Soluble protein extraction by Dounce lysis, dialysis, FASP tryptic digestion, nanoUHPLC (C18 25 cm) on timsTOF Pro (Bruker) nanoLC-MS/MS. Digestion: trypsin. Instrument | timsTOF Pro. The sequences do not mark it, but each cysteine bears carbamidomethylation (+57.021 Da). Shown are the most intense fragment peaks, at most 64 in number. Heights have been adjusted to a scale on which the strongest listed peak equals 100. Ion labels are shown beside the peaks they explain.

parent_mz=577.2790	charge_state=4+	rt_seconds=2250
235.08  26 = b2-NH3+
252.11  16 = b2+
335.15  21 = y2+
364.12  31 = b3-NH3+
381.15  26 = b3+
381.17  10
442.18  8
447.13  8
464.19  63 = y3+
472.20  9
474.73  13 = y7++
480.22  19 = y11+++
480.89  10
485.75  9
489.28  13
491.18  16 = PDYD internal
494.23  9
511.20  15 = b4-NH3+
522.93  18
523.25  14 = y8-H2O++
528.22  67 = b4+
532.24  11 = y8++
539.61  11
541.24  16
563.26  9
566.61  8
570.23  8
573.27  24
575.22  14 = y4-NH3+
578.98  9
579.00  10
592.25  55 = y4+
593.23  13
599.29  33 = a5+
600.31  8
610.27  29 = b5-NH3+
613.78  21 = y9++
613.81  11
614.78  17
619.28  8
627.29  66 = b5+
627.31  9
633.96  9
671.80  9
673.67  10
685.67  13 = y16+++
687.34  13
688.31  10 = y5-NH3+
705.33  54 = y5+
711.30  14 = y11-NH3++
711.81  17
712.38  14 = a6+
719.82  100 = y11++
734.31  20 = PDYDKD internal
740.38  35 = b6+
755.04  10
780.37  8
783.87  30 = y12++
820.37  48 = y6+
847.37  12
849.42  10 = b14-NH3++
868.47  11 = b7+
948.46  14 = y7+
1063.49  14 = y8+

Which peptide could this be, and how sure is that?
NHEFVIKPDYDKDLQECR - firm, 99%

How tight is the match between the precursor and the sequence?
Theoretical m/z 577.2772; mass error +3.1 ppm.

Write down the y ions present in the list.
y2, y3, y4, y5, y6, y7, y8, y9, y11, y12 and y16.